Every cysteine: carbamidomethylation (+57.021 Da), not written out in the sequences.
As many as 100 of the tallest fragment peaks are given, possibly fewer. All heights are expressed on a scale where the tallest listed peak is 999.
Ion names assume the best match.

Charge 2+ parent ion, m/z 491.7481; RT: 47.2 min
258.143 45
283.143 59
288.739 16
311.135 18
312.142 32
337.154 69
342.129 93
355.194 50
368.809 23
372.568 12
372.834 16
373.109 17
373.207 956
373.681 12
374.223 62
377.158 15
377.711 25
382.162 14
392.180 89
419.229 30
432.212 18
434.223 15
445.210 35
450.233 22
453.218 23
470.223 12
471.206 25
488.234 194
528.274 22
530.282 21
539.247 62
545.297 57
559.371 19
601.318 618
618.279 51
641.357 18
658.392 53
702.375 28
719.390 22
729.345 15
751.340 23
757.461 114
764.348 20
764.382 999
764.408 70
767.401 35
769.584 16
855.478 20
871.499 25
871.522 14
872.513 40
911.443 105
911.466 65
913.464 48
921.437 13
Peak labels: 258.143 [y2-H2O+], 342.129 [int DPE], 355.194 [y3-H2O+], 373.207 [y3+], 392.180 [int YLD], 470.223 [y4-H2O+], 471.206 [y4-NH3+], 488.234 [y4+], 539.247 [int FYLD], 601.318 [y5+], 764.382 [y6+], 911.443 [y7+]
Best hit: AFYLDPEK, 99%
Mass error: +0.9 ppm | Share of listed intensity explained: 71% | Backbone bonds with an ion: 5 of 7 | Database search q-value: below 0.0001

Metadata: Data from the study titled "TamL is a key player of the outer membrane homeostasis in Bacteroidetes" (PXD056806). The specimen is from Flavobacterium johnsoniae. Outer membrane or OMV proteins digested by FASP with trypsin; nanoLC (C18 Aurora 25 cm, 60 min gradient) on timsTOF Pro with DDA-PASEF. The sample: medium: CYE medium. Peptides were produced with trypsin as the protease. Mass spectrometer: timsTOF Pro.